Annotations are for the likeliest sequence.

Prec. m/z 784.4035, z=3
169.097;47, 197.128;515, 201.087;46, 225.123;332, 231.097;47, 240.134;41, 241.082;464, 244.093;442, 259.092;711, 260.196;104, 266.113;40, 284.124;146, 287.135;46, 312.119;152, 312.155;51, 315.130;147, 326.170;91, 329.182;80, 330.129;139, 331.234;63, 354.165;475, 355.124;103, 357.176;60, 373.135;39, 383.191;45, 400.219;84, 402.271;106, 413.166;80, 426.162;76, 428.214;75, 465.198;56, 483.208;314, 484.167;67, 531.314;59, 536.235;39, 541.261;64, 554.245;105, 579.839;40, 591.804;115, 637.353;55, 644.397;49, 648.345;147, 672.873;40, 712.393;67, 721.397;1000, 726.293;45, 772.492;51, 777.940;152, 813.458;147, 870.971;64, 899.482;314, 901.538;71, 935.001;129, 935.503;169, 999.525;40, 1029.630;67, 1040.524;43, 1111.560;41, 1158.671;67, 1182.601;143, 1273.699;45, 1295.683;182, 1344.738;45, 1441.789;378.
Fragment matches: 260.196 is y2; 331.234 is y3; 402.271 is y4; 531.314 is y5; 644.397 is y6; 772.492 is y7; 901.538 is y8; 1029.630 is y9; 1158.671 is y10; 579.839 is y10^2+; 1273.699 is y11; 637.353 is y11^2+; 1344.738 is y12; 672.873 is y12^2+; 1441.789 is y13; 721.397 is y13^2+; 777.940 is y14^2+; 813.458 is y15^2+; 870.971 is y16^2+; 899.482 is y17^2+; 935.001 is y18^2+; 999.525 is y19^2+; 225.123 is b2; 354.165 is b3; 483.208 is b4; 554.245 is b5; 726.293 is b7; 712.393 is y13-H2O^2+; 465.198 is b4-H2O; 536.235 is b5-H2O; 197.128 is a2; 326.170 is a3; 169.097 is int. PA; 201.087 is int. EA; 231.097 is int. EE-CO; 241.082 is int. EE-H2O; 244.093 is int. AGD; 259.092 is int. EE; 284.124 is int. PAD; 312.119 is int. EEA-H2O; 315.130 is int. AGDA; 330.129 is int. EEA; 357.176 is int. GDAL; 373.135 is int. EAGD; 413.166 is int. PADE; 541.261 is int. PADEK; 935.503 is y18^2+ 13C
Suggested sequence: [Gln->pyro-Glu]-QIEEAGDALPADEKEKIEAAIK - 0.99
Mods: cyclisation to pyroglutamate on the N-terminus | Formula: C102H167N25O38 | Intensity explained: 85% | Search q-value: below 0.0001 | From protein: Chaperone protein DnaK (dnaK, B6EKA1) | Species: Aliivibrio salmonicida | Order taken from the database: Q1-I2, I21-K22

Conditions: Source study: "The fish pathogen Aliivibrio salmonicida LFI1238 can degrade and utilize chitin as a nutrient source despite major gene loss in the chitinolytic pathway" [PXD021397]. The analysed material came from Aliivibrio salmonicida LFI1238. Conditions of this sample: strain: LFI1238; medium: minimal medium with 1% beta-chitin as sole carbon source; time: mid-exponential phase. Digestion was done with trypsin. Fragmentation was carried out by HCD, with Q Exactive as the instrument.